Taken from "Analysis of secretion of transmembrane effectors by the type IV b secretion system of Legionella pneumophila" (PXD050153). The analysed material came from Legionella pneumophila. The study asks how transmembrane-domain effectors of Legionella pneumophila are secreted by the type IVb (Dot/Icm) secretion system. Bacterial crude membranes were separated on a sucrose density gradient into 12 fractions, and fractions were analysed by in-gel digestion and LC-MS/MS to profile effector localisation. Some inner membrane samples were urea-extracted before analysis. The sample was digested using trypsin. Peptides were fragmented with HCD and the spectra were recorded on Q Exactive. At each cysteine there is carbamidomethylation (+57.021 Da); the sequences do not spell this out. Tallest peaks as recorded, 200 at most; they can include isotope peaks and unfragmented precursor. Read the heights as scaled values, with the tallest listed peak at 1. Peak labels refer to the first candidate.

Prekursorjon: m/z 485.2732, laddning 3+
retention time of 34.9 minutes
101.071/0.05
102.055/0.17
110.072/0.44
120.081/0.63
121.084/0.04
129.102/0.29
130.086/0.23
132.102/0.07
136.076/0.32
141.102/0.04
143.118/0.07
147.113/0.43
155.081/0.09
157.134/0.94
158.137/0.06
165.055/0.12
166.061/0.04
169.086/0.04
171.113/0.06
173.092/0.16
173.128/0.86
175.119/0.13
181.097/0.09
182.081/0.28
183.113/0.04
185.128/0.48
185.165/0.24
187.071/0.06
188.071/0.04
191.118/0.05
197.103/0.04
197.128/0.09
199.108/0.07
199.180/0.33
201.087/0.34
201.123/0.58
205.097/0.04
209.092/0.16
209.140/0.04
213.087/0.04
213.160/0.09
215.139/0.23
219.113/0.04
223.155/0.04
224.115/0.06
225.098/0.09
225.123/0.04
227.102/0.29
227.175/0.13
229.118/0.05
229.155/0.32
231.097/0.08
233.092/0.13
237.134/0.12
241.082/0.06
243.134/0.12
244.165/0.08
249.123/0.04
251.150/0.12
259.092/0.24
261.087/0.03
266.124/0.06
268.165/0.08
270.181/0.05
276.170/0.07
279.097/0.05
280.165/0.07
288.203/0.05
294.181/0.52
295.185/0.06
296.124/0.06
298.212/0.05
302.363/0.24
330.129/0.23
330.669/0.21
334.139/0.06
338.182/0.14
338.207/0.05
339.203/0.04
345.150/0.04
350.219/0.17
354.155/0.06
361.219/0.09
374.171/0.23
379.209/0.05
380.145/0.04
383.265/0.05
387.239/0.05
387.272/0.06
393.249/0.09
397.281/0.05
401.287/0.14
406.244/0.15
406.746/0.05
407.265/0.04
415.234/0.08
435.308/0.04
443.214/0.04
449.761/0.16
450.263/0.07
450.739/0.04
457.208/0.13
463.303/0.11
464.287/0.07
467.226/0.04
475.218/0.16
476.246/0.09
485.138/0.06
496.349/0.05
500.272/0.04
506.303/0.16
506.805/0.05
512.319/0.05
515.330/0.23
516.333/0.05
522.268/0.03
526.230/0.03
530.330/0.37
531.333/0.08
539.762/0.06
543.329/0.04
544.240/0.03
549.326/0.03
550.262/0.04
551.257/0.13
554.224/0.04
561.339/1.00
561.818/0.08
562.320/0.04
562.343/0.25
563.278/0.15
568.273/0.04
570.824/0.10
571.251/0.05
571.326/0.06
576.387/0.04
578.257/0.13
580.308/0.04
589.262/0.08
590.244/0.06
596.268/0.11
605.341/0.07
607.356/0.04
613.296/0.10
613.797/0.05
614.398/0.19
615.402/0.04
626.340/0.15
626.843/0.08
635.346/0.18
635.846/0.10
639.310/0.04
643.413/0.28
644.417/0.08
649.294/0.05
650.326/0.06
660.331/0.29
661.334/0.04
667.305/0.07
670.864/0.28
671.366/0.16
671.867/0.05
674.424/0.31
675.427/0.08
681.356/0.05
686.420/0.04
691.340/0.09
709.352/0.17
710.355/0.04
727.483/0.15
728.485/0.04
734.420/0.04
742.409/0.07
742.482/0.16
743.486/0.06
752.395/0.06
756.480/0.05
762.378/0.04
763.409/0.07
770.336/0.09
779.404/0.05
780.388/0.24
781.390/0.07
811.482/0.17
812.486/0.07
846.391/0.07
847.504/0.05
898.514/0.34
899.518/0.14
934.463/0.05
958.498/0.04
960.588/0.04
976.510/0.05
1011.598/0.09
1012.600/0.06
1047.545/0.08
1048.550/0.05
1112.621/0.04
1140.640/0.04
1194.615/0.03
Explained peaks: 147.113 [y1+]; 294.181 [y2+]; 407.265 [y3+]; 464.287 [y4+]; 561.339 [y5+]; 674.424 [y6+]; 811.482 [y7+]; 406.244 [y7++]; 898.514 [y8+]; 449.761 [y8++]; 1011.598 [y9+]; 506.303 [y9++]; 1140.640 [y10+]; 570.824 [y10++]; 635.346 [y11++]; 670.864 [y12++]; 185.128 [b2+]; 443.214 [b4+]; 780.388 [b7+]; 1047.545 [b10+]; 129.102 [y1-H2O+]; 130.086 [y1-NH3+]; 276.170 [y2-H2O+]; 561.818 [y10-H2O++]; 626.340 [y11-H2O++]; 762.378 [b7-H2O+]; 157.134 [a2+]; 752.395 [a7+]; 268.165 [int(LPG)]; 330.129 [int(AEE)]; 338.182 [int(ISH)]; 415.234 [int(PGIF)]; 467.226 [int(EISH)]; 102.055 [imm E]; 110.072 [imm H]; 120.081 [imm F]; 121.084 [imm F isotope]; 158.137 [a2+ isotope]; 295.185 [y2+ isotope]; 406.746 [y7++ isotope]; 450.263 [y8++ isotope]; 506.805 [y9++ isotope]; 562.320 [y10-H2O++ isotope]; 562.343 [y5+ isotope]; 571.326 [y10++ isotope]; 626.843 [y11-H2O++ isotope]; 635.846 [y11++ isotope]; 671.366 [y12++ isotope]; 671.867 [y12++ 2nd isotope]; 675.427 [y6+ isotope]; 781.390 [b7+ isotope]; 812.486 [y7+ isotope]; 899.518 [y8+ isotope]; 1012.600 [y9+ isotope]; 1048.550 [b10+ isotope]
Possible identities:
1. LAEEISHLPGIFK: 0.99
Formula: C68H108N16O19
Error: +0.1 ppm
Share of listed intensity explained: 41%
Backbone bonds with an ion: 12 of 12
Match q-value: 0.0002
Precursor neutral mass: 1452.798 Da
Termini: one end was not made by the enzyme